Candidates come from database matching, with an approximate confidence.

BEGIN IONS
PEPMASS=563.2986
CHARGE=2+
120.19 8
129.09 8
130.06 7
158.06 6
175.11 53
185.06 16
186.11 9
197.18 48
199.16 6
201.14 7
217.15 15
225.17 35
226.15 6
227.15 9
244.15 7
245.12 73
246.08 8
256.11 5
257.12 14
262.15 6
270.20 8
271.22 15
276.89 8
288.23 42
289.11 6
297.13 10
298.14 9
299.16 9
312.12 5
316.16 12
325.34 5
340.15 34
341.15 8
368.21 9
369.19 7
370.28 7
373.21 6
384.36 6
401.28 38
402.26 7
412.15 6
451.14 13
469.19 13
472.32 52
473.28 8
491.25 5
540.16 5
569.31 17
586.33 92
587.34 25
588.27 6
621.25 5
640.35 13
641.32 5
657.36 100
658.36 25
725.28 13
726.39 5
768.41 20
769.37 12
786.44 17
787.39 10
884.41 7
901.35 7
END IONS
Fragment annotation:
| m/z | ion |
|---|---|
| 175.11 | y1 +R |
| 288.23 | y2 +L |
| 401.28 | y3 +L |
| 472.32 | y4 +A |
| 586.33 | y5 +N |
| 657.36 | y6 +A |
| 786.44 | y7 +E |
| 225.17 | b2 +(-17.03)-QL |
| 340.15 | b3 +D |
| 469.19 | b4 +E |
| 540.16 | b5 +A |
| 725.28 | b7 +NA |
| 158.06 | y1-NH3 |
| 270.20 | y2-H2O |
| 271.22 | y2-NH3 |
| 569.31 | y5-NH3 |
| 640.35 | y6-NH3 |
| 768.41 | y7-H2O |
| 884.41 | y8-NH3 |
| 451.14 | b4-H2O |
| 197.18 | a2 |
| 312.12 | a3 |
| 402.26 | y3 13C |
| 473.28 | y4 13C |
| 587.34 | y5 13C |
| 641.32 | y6-NH3 13C |
| 658.36 | y6 13C |
| 726.39 | b7 13C |
| 787.39 | y7 13C |
Best hit: (-17.03)-QLDEANALLR (confidence 99%)
Mods: ammonia loss on the N-terminus | Formula: C48H80N14O17 | Intensity explained: 68% | Bonds covered: 8 of 9 | Observed mass: 1124.583 Da | Order taken from the database: Q1-L2

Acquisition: Derived from Mus musculus. Sample conditions: material: spinal cord lysate; extract: SDS-PAGE gel slice, in-gel trypsin digest. Tandem mass spectra were obtained on Orbitrap Fusion Lumos. The fragment scans are low resolution (about ±0.5 m/z).